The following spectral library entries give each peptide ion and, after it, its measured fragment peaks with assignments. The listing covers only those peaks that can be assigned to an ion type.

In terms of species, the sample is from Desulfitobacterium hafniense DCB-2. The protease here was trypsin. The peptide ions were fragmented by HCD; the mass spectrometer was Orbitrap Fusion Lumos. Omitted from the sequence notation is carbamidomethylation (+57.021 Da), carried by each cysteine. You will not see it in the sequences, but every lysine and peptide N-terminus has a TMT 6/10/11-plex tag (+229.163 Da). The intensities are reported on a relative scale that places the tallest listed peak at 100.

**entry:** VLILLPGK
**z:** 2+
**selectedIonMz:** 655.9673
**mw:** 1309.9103
m/z: 530.353 relInt: 100 id: y3
m/z: 442.325 relInt: 53 id: b2
m/z: 230.171 relInt: 52 id: intact tag
m/z: 555.410 relInt: 48 id: b3
m/z: 668.494 relInt: 42 id: b4
m/z: 329.241 relInt: 41 id: b1
m/z: 301.245 relInt: 25 id: a1
m/z: 643.438 relInt: 22 id: y4
m/z: 781.579 relInt: 19 id: b5
m/z: 756.522 relInt: 16 id: y5
m/z: 376.278 relInt: 12 id: y1
m/z: 982.691 relInt: 10 id: y7
m/z: 869.606 relInt: 9 id: y6
m/z: 227.176 relInt: 9 id: int. LI
m/z: 433.300 relInt: 8 id: y2
m/z: 527.415 relInt: 6 id: a3
m/z: 199.182 relInt: 5 id: int. LI-28
m/z: 414.330 relInt: 5 id: a2
m/z: 340.261 relInt: 4 id: int. LIL
m/z: 640.499 relInt: 3 id: a4
m/z: 753.586 relInt: 2 id: a5
m/z: 512.344 relInt: 1 id: y3-18
Match confidence: 0.99

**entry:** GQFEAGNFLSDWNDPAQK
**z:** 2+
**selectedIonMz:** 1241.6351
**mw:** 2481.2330
m/z: 672.429 relInt: 100 id: y4
m/z: 230.172 relInt: 65 id: intact tag
m/z: 691.366 relInt: 39 id: b4
m/z: 933.469 relInt: 31 id: b7
m/z: 504.338 relInt: 26 id: y2
m/z: 376.279 relInt: 26 id: y1
m/z: 415.254 relInt: 25 id: b2
m/z: 1080.536 relInt: 18 id: b8
m/z: 762.403 relInt: 16 id: b5
m/z: 534.328 relInt: 15 id: a3
m/z: 663.371 relInt: 15 id: a4
m/z: 562.323 relInt: 15 id: b3
m/z: 387.259 relInt: 14 id: a2
m/z: 1052.542 relInt: 12 id: a8
m/z: 1396.684 relInt: 12 id: b11 M+1
m/z: 287.194 relInt: 12 id: b1
m/z: 819.426 relInt: 12 id: b6
m/z: 1395.678 relInt: 9 id: b11
m/z: 905.473 relInt: 8 id: a7
m/z: 787.455 relInt: 7 id: y5
m/z: 575.376 relInt: 7 id: y3
m/z: 1193.622 relInt: 6 id: b9
m/z: 159.093 relInt: 6 id: imm W
m/z: 734.408 relInt: 5 id: a5
m/z: 487.311 relInt: 5 id: y2-17
m/z: 1087.578 relInt: 5 id: y7
m/z: 1379.656 relInt: 5 id: b11-17 M+1
m/z: 655.403 relInt: 4 id: y4-17
m/z: 1280.652 relInt: 4 id: b10
m/z: 297.158 relInt: 4 id: int. PAQ
m/z: 654.422 relInt: 4 id: y4-18
m/z: 1378.663 relInt: 4 id: b11-17
m/z: 259.199 relInt: 3 id: a1
m/z: 1289.639 relInt: 3 id: y9
m/z: 901.499 relInt: 3 id: y6
m/z: 120.082 relInt: 2 id: imm F
Match confidence: 0.99

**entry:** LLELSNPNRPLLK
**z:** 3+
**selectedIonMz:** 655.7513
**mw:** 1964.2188
m/z: 230.171 relInt: 100 id: intact tag
m/z: 699.501 relInt: 52 id: y4
m/z: 585.385 relInt: 41 id: b3
m/z: 376.278 relInt: 34 id: y1
m/z: 343.257 relInt: 32 id: b1
m/z: 899.546 relInt: 24 id: b6
m/z: 315.261 relInt: 23 id: a1
m/z: 489.363 relInt: 21 id: y2
m/z: 456.342 relInt: 21 id: b2
m/z: 698.469 relInt: 20 id: b4
m/z: 785.502 relInt: 19 id: b5
m/z: 811.998 relInt: 15 id: y12^2
m/z: 602.448 relInt: 11 id: y3
m/z: 691.435 relInt: 11 id: y10^2 M+1
m/z: 690.934 relInt: 10 id: y10^2
m/z: 1049.674 relInt: 8 id: y7-17
m/z: 1066.701 relInt: 8 id: y7
m/z: 767.491 relInt: 8 id: b5-18
m/z: 881.536 relInt: 7 id: b6-18
m/z: 557.390 relInt: 7 id: a3
m/z: 755.957 relInt: 7 id: y11^2 M+1
m/z: 871.549 relInt: 7 id: a6
m/z: 1110.644 relInt: 7 id: b8
m/z: 838.577 relInt: 7 id: y5-17
m/z: 755.455 relInt: 6 id: y11^2
m/z: 1267.770 relInt: 6 id: y9
m/z: 633.876 relInt: 6 id: b9^2
Match confidence: 0.99